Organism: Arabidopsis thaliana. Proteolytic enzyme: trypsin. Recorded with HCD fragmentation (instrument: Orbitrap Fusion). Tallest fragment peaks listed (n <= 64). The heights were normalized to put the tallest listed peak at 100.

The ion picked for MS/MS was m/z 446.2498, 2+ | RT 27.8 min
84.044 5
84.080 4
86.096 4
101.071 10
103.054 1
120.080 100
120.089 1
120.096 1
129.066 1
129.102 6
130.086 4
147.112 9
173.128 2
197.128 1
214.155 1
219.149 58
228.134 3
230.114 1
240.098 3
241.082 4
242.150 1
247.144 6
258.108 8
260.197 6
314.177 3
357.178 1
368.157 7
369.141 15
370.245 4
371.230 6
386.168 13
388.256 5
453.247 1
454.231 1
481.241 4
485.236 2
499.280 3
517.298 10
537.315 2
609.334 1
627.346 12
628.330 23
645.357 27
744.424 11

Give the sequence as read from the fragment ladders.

For precursor m/z 446.2498 and charge 2+: neutral mass 890.485 Da.

y ions in order from the C-terminus, measured from water plus a proton (19.018):
y1 147.112: +128.094 = K
y2 260.197: +113.085 = L/I
y3 388.256: +128.059 = Q
y4 517.298: +129.042 = E
y5 645.357: +128.059 = Q
y6 744.424: +99.067 = V
Whole peptide (MH+) minus the last y ion: 147.07 = F

We match the spectrum to FVQEQIK, calculated mass 890.486 Da. The masses do not tell L from I, so that choice is not read from the ladders.

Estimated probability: 99%
Annotated peaks: 147.112 y1, 260.197 y2, 388.256 y3, 517.298 y4, 645.357 y5, 744.424 y6, 247.144 b2, 129.102 y1-H2O, 130.086 y1-NH3, 370.245 y3-H2O, 371.230 y3-NH3, 627.346 y5-H2O, 628.330 y5-NH3, 314.177 y5-H2O²⁺, 219.149 a2, 214.155 internal-QI-CO, 228.134 internal-VQ, 230.114 internal-QE-CO, 240.098 internal-QE-H2O, 242.150 internal-QI, 258.108 internal-QE, 357.178 internal-VQE, 368.157 internal-QEQ-H2O, 386.168 internal-QEQ, 485.236 internal-VQEQ, 84.044 immonium E-H2O, 84.080 immonium K-NH3, 86.096 immonium L/I, 101.071 immonium Q, 120.080 immonium F